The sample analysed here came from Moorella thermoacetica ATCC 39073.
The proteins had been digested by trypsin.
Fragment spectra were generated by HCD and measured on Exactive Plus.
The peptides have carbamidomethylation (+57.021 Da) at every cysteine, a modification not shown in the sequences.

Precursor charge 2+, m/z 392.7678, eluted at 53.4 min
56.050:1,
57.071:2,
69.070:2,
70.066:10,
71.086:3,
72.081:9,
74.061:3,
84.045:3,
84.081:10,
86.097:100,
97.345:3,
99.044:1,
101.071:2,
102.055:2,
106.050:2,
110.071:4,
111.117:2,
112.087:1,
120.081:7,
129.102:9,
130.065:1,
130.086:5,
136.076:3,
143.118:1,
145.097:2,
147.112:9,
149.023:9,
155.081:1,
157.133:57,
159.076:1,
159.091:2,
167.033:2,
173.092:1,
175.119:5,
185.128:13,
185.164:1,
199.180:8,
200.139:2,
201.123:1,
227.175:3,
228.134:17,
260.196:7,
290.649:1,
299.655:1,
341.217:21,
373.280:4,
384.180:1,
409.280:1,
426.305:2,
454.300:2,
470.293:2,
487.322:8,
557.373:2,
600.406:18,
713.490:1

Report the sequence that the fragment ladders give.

The precursor sits at m/z 392.7678 with charge 2+, so the neutral mass is 783.521 Da.

y ladder, read from the C-terminal end, beginning with water plus a proton (19.018):
y1 147.112: +128.094 = K
y2 260.196: +113.084 = L/I
y3 373.280: +113.084 = L/I
y4 487.322: +114.042 = N
y5 600.406: +113.084 = L/I
y6 713.490: +113.084 = L/I
Taking the last y ion from MH+ leaves 71.04 = A

matched_peptide = ALINLIK; calculated_mass = 783.522 Da. The ladders do not distinguish L from I.

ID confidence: secure
Peak assignments: 84.08 immonium K-NH3, 86.10 immonium L/I, 129.10 y1-H2O, 130.09 y1-NH3, 147.11 y1, 157.13 a2, 185.13 b2, 199.18 internal-LI-CO, 200.14 internal-IN-CO, 227.18 internal-LI, 228.13 internal-IN, 260.20 y2, 341.22 internal-LIN, 373.28 y3, 454.30 internal-LINL, 470.29 y4-NH3, 487.32 y4, 600.41 y5, 713.49 y6